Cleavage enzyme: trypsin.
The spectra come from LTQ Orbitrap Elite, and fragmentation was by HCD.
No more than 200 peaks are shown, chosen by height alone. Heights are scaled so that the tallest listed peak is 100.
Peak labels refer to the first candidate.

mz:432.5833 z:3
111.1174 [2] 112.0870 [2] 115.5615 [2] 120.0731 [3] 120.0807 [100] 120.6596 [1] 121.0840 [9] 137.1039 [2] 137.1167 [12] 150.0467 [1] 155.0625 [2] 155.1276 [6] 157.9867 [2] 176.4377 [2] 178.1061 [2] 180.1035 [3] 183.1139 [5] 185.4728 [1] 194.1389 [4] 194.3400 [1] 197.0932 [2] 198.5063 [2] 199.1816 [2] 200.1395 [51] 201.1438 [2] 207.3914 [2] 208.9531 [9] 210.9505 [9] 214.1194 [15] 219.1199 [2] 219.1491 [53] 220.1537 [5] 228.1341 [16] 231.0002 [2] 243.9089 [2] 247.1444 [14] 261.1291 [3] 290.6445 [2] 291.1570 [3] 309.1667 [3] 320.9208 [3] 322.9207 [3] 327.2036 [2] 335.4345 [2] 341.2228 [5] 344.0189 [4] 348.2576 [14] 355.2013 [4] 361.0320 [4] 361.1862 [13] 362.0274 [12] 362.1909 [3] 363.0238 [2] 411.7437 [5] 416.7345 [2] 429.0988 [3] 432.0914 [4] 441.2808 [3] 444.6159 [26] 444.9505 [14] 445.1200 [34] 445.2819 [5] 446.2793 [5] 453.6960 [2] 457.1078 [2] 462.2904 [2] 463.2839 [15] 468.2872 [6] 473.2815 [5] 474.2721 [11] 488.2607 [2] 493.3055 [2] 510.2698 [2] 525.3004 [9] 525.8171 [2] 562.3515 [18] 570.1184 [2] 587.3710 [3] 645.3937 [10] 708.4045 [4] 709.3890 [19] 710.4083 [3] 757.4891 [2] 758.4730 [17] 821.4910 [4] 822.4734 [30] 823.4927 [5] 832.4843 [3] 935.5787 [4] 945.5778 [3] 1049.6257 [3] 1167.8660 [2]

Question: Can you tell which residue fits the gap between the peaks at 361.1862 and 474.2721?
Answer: A gap of 113.0859 fits leucine or isoleucine (L/I), residue mass 113.0841.

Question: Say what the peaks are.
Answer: 155.1276 is y1 +K[Label:13C(6)15N(2)]; 348.2576 is y3 +GK[Label:13C(6)15N(2)]; 463.2839 is y4 +D; 562.3515 is y5 +V; 709.3890 is y6 +M[Oxidation]; 355.2013 is y6++; 822.4734 is y7 +L; 411.7437 is y7++; 468.2872 is y8++ +I; 525.3004 is y9++ +N; 247.1444 is b2 +FV; 361.1862 is b3 +N; 474.2721 is b4 +I; 137.1167 is y1-H2O; 645.3937 is y6-CH4SO; 758.4730 is y7-CH4SO; 493.3055 is y9-CH4SO++; 219.1491 is a2; 446.2793 is a4; 194.1389 is internal GK[Label:13C(6)15N(2)]; 200.1395 is internal NI-CO; 214.1194 is internal VN; 228.1341 is internal NI; 261.1291 is internal LM[Oxidation]; 309.1667 is internal DGK[Label:13C(6)15N(2)]; 327.2036 is internal VNI; 473.2815 is internal ILM[Oxidation]V; 120.0807 is immonium F; 121.0840 is immonium F isotope; 201.1438 is internal NI-CO isotope; 220.1537 is a2 isotope; 362.1909 is b3 isotope

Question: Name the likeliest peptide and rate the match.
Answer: FVNILM[Oxidation]VDGK[Label:13C(6)15N(2)]K[Label:13C(6)15N(2)] (almost certain, 99%)

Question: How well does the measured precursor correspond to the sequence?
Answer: Expected m/z 432.5836; deviation -0.7 ppm.

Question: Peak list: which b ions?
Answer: b2, b3 and b4.

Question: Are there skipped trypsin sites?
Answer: Zero.